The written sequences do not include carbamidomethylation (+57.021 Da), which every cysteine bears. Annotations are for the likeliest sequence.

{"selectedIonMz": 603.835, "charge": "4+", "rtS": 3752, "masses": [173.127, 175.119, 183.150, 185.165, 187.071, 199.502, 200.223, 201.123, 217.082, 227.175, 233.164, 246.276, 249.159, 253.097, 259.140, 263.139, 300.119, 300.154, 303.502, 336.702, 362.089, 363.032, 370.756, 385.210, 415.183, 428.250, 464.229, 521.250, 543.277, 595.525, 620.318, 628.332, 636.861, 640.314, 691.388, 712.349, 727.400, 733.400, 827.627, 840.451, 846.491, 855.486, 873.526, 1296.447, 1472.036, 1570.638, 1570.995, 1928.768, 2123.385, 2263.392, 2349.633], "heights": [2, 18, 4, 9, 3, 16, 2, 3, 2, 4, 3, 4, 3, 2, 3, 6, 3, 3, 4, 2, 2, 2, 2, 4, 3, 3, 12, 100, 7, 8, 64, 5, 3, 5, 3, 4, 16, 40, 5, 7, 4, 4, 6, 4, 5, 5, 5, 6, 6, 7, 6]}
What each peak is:
ion	m/z
y1+ +R	175.119
y4+ +GMT	464.229
y5+ +G	521.250
y6+ +V	620.318
y7+ +L	733.400
y8+ +I	846.491
b4+	428.250
b6+ +AE	628.332
b7+ +V	727.400
b8+ +K	855.486
y2-NH3+	259.140
internal-DA	187.071
internal-II	227.175
internal-PSD	300.119
internal-AEV	300.154
internal-DAEV	415.183
Candidate sequences:
  ALKDAEVKPSDIGEIILVGGMTR, probable
Modified residues: none
Theoretical neutral mass: 2411.3094 Da
Protein match: Putative heat shock protein 70 (Hsp70) (A0A3Q0KK62)
Position in protein: 346-368
Order not shown by the fragments: A1-D4, A5-E6, P9-I15, G20-T22

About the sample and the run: Organism of origin: Schistosoma mansoni. The sample: material: esophageal fragment; time: adult, 45 days after mouse infection. enzyme=trypsin.